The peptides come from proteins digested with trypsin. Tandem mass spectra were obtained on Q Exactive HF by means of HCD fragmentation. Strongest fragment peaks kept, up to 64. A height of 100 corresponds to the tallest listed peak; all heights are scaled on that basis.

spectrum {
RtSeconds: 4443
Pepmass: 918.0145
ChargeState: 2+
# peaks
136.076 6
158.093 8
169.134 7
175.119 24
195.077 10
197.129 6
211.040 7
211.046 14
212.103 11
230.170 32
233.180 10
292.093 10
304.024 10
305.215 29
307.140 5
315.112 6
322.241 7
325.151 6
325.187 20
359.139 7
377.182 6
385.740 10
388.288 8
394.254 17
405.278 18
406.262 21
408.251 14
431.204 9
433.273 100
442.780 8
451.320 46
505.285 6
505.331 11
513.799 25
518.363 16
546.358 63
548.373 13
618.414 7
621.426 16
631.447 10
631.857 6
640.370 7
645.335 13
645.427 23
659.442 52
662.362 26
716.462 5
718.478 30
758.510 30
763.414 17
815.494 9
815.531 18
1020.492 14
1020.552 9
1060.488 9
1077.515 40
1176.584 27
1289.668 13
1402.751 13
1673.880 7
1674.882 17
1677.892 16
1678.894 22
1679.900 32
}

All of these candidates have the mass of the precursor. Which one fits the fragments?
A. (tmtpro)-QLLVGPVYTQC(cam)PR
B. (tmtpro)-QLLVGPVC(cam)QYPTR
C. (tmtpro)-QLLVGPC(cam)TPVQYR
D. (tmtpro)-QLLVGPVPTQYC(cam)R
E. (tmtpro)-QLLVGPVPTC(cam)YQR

(C)
Looking at matched b and y ions, we get 12 for A, 12 for B, 14 for C, 12 for D and 12 for E.

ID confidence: almost certain, 99%
Interpreted peaks:
175.119	y1
662.362	y5
763.414	y6
1020.492	y8
1077.515	y9
1176.584	y10
1289.668	y11
645.335	y11++
1402.751	y12
433.273	b1
546.358	b2
659.442	b3
758.510	b4
815.531	b5
158.093	y1-NH3
1060.488	y9-NH3
405.278	a1
518.363	a2
631.447	a3
169.134	int(PV-CO)
197.129	int(PV)
315.112	int(GPC(cam))
325.187	int(PVQ)
359.139	int(PC(cam)T)
136.076	Imm-Y
305.215	whole tag